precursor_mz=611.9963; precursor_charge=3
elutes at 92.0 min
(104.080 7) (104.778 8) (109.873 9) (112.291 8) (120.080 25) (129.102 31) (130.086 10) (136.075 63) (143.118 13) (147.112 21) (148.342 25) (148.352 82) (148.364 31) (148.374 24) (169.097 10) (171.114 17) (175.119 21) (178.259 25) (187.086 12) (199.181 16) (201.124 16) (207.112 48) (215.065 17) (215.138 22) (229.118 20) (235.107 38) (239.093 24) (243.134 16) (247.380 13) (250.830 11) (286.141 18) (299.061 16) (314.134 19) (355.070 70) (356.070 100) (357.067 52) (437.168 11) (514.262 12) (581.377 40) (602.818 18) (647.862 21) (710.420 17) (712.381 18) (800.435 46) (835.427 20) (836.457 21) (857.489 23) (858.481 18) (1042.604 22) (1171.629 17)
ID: YASDILEGKFEPVIPR, 99%
Elemental formula: C85H132N20O25 | Precursor mass error: -0.1 ppm | Bond coverage: 8 of 15 | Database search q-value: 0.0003 | Observed mass: 1832.967 Da | Order not shown by the fragments: Y1-A2, S3-D4, G8-K9, P12-P15
Peaks accounted for:
120.080	imm(F)
136.075	imm(Y)
175.119	y_1
207.112	a_2
235.107	b_2
437.168	b_4
581.377	y_5
710.420	y_6
800.435	y_14^2
857.489	y_7
1042.604	y_9
1171.629	y_10

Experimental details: Conditions of this sample: organism: Saccharomyces cerevisiae. Digest: trypsin. Frag. method: HCD.